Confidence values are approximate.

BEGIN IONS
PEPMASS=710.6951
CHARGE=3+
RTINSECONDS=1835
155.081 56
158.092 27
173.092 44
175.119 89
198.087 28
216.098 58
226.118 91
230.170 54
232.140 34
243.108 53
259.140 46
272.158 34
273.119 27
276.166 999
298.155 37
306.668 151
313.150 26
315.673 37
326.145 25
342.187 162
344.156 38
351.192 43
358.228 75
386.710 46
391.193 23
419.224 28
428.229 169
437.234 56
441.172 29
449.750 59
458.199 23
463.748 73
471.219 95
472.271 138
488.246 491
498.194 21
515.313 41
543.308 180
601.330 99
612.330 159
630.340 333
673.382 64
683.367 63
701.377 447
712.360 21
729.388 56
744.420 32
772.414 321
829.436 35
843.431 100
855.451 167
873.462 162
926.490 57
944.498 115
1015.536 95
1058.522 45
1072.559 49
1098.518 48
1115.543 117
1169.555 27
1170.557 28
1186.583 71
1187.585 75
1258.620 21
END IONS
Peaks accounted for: {"175.119": "y1 +R", "276.166": "y2 +T", "391.193": "y3 +D", "488.246": "y4 +P", "601.330": "y5 +I", "729.388": "y6 +Q", "843.431": "y7 +N", "1058.522": "y9 +NT", "1115.543": "y10 +G", "358.228": "b1 +[TMT6plex]-Q", "472.271": "b2 +N", "543.308": "b3 +A", "630.340": "b4 +S", "701.377": "b5 +A", "772.414": "b6 +A", "873.462": "b7 +T", "944.498": "b8 +A", "1015.536": "b9 +A", "1072.559": "b10 +G", "158.092": "y1-NH3", "259.140": "y2-NH3", "471.219": "y4-NH3", "712.360": "y6-NH3", "1098.518": "y10-NH3", "612.330": "b4-H2O", "683.367": "b5-H2O", "855.451": "b7-H2O", "926.490": "b8-H2O", "515.313": "a3", "673.382": "a5", "744.420": "a6", "155.081": "AT-H2O internal", "173.092": "AT internal", "198.087": "NT-H2O internal", "216.098": "NT internal", "243.108": "NQ internal", "273.119": "NAS internal", "326.145": "TNQ-H2O internal", "344.156": "TNQ internal", "458.199": "NTNQ internal", "230.170": "tag ion"}
Likeliest peptide: [TMT6plex]-QNASAATAAGNTNQIPDTR
ID confidence: secure
Alternatives: none found
PTMs: a TMT 6/10/11-plex tag on the N-terminus
Elemental formula: C83[13C]4H145N28[15N]O33
Explained intensity: 79%
Bond coverage: 17 of 18
Source protein: E3 ubiquitin-protein ligase Kcmf1 (Kcmf1, Q95RX5)
Residues: 581-599
Taxon: Drosophila melanogaster
Observed mass: 2129.063 Da
Order not shown by the fragments: N11-T12

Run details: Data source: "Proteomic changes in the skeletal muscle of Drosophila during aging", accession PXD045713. The sample originates from Drosophila melanogaster. Recorded for this sample: run type: fraction series; strain: w1118; material: thorax (skeletal muscle), male; mixed conditions: age 1 week and 8 weeks; fraction: 1. Proteins were digested with trypsin. Fragmentation by HCD; spectra measured on Orbitrap Fusion.